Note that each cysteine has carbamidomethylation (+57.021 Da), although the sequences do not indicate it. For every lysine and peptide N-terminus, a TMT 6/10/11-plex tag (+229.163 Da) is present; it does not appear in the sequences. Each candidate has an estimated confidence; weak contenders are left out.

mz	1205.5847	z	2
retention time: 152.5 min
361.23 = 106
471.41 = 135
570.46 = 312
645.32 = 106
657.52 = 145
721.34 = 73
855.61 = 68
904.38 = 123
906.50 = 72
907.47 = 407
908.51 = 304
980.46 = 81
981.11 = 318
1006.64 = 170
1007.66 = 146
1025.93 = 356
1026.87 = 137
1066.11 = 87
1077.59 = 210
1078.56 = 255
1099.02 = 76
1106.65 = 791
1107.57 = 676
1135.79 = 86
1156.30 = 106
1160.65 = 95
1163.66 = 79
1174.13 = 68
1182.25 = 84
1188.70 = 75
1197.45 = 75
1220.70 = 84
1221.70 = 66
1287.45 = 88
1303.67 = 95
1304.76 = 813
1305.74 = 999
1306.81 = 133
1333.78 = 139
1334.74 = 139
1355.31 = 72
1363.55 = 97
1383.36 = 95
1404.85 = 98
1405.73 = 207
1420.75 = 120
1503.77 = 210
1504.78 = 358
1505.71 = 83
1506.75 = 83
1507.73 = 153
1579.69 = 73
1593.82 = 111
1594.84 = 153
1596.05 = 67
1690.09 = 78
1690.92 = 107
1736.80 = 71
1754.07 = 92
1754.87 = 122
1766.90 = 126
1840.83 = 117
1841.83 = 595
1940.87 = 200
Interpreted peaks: 1305.74 [a11] | 1304.76 [y12] | 1106.65 [b8] | 1107.57 [b8 M+1] | 907.47 [y7] | 570.46 [b3] | 908.51 [y7 M+1] | 1078.56 [a8] | 1503.77 [b13] | 1077.59 [y9] | 1006.64 [y8] | 657.52 [b4] | 1333.78 [b11] | 1334.74 [b11 M+1] | 471.41 [b2] | 1840.83 [y17] | 1593.82 [y15] | 361.23 [y3] | 1404.85 [b12] | 1220.70 [b10] | 1506.75 [y14] | 1163.66 [b9] | 1690.09 [b14] | 1197.45 [parent-NH3(2+)] | 721.34 [y6] | 1736.80 [y16-NH3] | 1221.70 [b10 M+1]
Assignment: QLVSCSSDGGIAVWNMDVSR
Confidence: 99%
Chemical formula: C98[13C]4H165N28[15N]O34S2 | Monoisotopic mass: 2409.1620 Da | Source protein: WD repeat and FYVE domain-containing protein 1 (WDFY1, Q8IWB7) | Position in protein: 256-275 | Species: Homo sapiens | Stretches of unproven order: Q1-L2, S7-D8, N15-D17, V18-R20

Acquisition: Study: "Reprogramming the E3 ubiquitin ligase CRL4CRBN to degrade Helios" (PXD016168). Species: Homo sapiens. Experimental condition: run type: fraction series; strain: Jurkat; material: cells; health: T-cell acute lymphoblastic leukemia cell line; time: 4 hours; tmt channels: vehicle (DMSO) x3, ALV1 1 µM, ALV2 1 µM; fraction: 17. Proteins were digested with trypsin. Fragmentation was carried out by CID, with Orbitrap Fusion Lumos as the instrument. Fragment m/z values are accurate only to about 0.5.